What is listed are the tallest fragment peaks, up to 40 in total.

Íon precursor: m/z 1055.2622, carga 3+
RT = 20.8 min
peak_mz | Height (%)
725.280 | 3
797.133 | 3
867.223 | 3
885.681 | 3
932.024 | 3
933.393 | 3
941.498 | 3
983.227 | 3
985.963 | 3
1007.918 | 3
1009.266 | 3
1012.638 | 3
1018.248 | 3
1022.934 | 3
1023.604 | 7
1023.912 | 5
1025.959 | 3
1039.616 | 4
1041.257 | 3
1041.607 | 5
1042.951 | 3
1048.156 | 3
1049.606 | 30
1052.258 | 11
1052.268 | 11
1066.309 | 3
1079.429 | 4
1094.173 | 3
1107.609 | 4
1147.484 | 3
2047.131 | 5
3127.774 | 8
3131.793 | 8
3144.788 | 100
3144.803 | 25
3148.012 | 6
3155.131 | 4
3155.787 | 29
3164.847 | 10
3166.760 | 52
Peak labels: -
Candidate: no confident match

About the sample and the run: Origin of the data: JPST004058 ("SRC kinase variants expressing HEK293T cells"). Origin (species): Homo sapiens. Sample conditions: strain: HEK293T; material: cell lysate; extract: TiO2 phosphopeptide enrichment. The digestion used trypsin.